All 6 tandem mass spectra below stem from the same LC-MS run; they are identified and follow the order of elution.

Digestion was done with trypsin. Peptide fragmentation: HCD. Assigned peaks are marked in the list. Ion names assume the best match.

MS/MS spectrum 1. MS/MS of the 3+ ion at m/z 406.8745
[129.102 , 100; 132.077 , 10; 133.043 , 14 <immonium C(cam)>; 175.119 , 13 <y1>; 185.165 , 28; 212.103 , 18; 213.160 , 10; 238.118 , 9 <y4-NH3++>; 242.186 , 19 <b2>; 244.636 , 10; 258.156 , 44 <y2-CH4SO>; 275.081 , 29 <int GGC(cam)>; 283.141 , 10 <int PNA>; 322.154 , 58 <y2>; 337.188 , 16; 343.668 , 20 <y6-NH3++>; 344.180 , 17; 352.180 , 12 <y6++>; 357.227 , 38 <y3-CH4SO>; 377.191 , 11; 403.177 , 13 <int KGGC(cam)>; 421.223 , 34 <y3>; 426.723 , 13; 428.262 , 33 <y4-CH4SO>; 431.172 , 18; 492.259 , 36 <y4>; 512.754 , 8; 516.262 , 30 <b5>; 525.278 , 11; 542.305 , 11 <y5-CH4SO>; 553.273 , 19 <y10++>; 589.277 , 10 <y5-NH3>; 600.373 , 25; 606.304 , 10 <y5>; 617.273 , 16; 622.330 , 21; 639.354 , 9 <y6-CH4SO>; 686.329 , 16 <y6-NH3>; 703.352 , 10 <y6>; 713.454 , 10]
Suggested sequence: LKGGC(cam)PNAVM(ox)R, almost certain, 99%
Monoisotopic mass: 1217.6009 Da
Matched intensity: 59%
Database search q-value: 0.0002
Residues whose order the peaks leave open: G3-C5

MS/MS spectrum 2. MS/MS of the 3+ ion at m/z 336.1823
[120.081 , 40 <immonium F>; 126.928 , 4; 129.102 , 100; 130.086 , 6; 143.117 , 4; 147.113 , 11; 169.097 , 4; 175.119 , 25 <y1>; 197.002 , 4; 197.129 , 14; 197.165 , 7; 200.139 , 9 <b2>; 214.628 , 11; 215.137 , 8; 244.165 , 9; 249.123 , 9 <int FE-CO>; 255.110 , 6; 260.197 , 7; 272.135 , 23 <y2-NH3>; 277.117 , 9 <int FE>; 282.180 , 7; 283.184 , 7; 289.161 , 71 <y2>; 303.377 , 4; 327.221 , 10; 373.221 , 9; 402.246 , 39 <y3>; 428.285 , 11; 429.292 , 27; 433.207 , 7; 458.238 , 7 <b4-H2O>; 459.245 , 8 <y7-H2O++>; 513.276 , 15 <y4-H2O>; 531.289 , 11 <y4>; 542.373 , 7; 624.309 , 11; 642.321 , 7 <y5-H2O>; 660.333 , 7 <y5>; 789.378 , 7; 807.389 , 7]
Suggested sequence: AKFEELNR, almost certain, 99%
Monoisotopic mass: 1005.5243 Da
Matched intensity: 47%
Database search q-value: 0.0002
Residues whose order the peaks leave open: A1-K2

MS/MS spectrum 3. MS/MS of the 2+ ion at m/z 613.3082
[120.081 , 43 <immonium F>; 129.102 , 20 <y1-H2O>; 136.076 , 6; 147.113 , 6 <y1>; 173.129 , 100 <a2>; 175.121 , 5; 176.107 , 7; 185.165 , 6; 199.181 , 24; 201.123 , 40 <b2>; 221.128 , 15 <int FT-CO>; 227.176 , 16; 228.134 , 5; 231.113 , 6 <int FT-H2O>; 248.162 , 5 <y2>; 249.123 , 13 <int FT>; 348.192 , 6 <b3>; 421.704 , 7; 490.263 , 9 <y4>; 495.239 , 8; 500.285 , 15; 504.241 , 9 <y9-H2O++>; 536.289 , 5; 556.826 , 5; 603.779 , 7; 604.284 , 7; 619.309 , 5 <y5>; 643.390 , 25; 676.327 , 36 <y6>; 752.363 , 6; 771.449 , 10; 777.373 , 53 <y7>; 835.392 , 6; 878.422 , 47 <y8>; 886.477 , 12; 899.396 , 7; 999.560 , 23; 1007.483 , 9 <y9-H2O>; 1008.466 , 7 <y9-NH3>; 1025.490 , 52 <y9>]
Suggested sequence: SIFTTGENQTK, almost certain, 99%
Monoisotopic mass: 1224.5986 Da
Matched intensity: 69%
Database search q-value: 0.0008
Residues whose order the peaks leave open: S1-I2, N8-Q9

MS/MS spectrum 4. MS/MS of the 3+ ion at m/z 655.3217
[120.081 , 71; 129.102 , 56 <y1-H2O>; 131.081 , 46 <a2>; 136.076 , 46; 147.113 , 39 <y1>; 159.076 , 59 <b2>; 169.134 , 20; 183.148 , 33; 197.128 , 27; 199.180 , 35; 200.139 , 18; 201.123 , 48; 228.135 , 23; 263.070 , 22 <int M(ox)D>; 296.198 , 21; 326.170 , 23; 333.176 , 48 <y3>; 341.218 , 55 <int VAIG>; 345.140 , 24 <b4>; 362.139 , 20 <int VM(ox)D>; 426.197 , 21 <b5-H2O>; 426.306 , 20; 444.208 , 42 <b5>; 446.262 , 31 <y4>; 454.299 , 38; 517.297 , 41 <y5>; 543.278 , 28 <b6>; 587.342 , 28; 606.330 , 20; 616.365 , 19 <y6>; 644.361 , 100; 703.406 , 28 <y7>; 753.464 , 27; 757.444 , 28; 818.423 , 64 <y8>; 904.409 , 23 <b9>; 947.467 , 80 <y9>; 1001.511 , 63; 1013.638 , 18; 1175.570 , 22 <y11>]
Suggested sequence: SAADVVVM(ox)DLEDSVAIGEK, almost certain, 99%
Monoisotopic mass: 1962.9456 Da
Matched intensity: 52%
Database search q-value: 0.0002
Residues whose order the peaks leave open: S1-A2, A3-D4, V7-M8, G17-E18

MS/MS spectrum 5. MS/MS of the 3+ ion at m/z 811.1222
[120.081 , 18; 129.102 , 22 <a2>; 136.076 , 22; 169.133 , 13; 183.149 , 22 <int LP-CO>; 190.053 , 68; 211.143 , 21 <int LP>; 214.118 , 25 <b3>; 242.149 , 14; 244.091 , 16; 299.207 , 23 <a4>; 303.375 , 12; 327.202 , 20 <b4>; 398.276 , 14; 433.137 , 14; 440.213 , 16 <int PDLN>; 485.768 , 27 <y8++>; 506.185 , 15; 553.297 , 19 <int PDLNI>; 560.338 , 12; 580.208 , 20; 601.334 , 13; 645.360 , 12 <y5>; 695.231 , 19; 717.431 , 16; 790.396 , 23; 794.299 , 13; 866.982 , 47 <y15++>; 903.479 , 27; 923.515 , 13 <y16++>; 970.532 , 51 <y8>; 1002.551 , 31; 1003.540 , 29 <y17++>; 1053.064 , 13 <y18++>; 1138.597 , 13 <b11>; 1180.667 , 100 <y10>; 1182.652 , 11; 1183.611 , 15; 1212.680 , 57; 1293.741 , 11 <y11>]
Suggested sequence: GVGLVC(cam)LPDLNIPLPLDDLNKR, highly likely, 90%
Monoisotopic mass: 2430.3305 Da
Matched intensity: 51%
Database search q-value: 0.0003
Residues whose order the peaks leave open: G1-G3, P8-N11, P13-L14, P15-D17, D18-R22

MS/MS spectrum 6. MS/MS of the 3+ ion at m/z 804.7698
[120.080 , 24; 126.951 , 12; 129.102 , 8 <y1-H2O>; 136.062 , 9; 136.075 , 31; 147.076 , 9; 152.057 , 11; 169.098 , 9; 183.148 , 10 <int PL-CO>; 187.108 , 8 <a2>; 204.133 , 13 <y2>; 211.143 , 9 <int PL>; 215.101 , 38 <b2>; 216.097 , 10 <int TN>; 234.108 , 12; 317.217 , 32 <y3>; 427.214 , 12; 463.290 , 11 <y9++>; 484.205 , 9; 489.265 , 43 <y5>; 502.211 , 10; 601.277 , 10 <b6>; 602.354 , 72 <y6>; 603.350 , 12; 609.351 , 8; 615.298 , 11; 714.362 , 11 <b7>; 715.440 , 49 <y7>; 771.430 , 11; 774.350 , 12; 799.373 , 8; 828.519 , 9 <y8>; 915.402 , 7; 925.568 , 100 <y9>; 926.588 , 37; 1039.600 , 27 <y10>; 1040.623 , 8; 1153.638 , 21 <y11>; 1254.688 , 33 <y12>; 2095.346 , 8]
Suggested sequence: VDADSLLTETITNNPLILGDLGK, almost certain, 99%
Monoisotopic mass: 2411.2795 Da
Matched intensity: 66%
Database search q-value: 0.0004
Residues whose order the peaks leave open: V1-D2, A3-L6, T8-I11, G19-D20, G22-K23